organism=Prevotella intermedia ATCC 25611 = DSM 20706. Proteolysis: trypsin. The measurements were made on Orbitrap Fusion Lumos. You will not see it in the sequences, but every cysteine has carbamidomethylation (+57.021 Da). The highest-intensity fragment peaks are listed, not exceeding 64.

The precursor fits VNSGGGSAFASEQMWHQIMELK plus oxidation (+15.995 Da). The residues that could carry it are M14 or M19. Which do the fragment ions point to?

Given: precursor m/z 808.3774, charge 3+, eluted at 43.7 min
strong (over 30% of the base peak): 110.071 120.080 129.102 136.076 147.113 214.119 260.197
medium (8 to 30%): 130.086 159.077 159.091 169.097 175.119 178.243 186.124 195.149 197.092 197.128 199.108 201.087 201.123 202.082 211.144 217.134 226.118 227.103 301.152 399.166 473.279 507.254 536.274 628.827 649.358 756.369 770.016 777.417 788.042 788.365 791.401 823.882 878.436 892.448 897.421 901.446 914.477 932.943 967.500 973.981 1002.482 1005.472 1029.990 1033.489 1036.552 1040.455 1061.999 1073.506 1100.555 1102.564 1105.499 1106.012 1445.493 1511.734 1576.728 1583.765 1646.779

Supporting ion data: y4 at 536.274, y7 at 914.477 and y8 at 1100.555. Fit: M19, not M14. The modification is placed on M19, which gives VNSGGGSAFASEQMWHQIM(ox)ELK.

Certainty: very strong, 99%
Marked peaks: imm(H) at 110.071, imm(F) at 120.080, y1-H2O at 129.102, y1-NH3 at 130.086, y1 at 147.113, int(SA) at 159.077, imm(W) at 159.091, a2 at 186.124, b2-NH3 at 197.092, int(NS) at 202.082, b2 at 214.119, y2 at 260.197, b3 at 301.152, y4 at 536.274, y5 at 649.358, y12-CH4SO++ at 756.369, y6 at 777.417, y12++ at 788.365, y13++ at 823.882, y14++ at 897.421, y7 at 914.477, y15++ at 932.943, y19-CH4SO++ at 1029.990, y18++ at 1033.489, y8-CH4SO at 1036.552, y19++ at 1061.999, y20-CH4SO++ at 1073.506, y8 at 1100.555, y20++ at 1105.499, y12-CH4SO at 1511.734, y13 at 1646.779